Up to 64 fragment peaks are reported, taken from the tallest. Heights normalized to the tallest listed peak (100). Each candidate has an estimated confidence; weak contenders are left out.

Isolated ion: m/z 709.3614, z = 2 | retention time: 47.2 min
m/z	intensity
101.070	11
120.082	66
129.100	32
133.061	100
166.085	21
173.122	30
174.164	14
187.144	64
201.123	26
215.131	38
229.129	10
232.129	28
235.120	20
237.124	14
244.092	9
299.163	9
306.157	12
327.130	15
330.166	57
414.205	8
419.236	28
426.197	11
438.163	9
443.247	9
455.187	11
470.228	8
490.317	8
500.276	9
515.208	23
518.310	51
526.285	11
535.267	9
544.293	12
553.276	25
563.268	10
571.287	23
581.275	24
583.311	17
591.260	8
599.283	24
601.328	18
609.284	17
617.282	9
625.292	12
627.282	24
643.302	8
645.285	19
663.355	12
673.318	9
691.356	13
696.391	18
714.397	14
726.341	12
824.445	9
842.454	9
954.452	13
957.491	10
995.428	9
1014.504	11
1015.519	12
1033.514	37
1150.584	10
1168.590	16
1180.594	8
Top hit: TLDLTGLQDGATVN
Confidence: 0.99
PTMs: none | Calculated mass: 1416.7096 Da | Precursor mass error: -1.0 ppm | Matched intensity: 34% | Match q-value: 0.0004 | Peptide ends: one end was not made by the enzyme | Order not fixed by the main ion series: T1-D3, A11-T12
Assigned peaks: y1 = 133.061, y2 = 232.129, b3 = 330.166, b4 = 443.247, b5 = 544.293, b6 = 601.328, b7 = 714.397, b8 = 842.454, b9 = 957.491, b10 = 1014.504, b5-H2O = 526.285, b6-H2O = 583.311, b7-H2O = 696.391, b8-H2O = 824.445, b12-H2O = 1168.590, a2 = 187.144, int DGA = 244.092, immonium Q = 101.070

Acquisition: Proteins were cut into peptides with trypsin.